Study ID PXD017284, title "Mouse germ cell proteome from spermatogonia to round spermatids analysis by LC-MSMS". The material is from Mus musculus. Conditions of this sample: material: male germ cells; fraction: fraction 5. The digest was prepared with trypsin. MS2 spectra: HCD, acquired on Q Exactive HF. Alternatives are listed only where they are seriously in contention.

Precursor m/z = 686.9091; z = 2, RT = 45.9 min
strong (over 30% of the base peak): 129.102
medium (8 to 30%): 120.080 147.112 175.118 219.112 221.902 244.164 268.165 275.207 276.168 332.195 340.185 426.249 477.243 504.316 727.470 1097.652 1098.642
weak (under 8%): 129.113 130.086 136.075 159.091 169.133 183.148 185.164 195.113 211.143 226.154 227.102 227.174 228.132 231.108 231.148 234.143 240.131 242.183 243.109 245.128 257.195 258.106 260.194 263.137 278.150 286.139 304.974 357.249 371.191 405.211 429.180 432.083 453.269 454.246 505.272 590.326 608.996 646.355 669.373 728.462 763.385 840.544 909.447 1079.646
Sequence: FKEQLPEILKK 0.99
Theoretical neutral mass: 1371.8126 Da
Precursor error: -6.5 ppm
Bond coverage: 6 of 10
Protein match: Melanoma-associated antigen B4 (Mageb4, A2A9R3)
Location: 145-155
Organism: Mus musculus
Order not fixed by the main ion series: F1-K2, P6-L9
Assignments: immonium F = 120.08, y1-H2O = 129.10, y1-NH3 = 130.09, y1 = 147.11, y2-H2O = 257.20, y2 = 275.21, b2 = 276.17, int. LPE = 340.19, int. EQL = 371.19, b3 = 405.21, int. LPEI = 453.27, b5 = 646.36, y6 = 727.47, y7 = 840.54, y9-H2O = 1079.65, y9 = 1097.65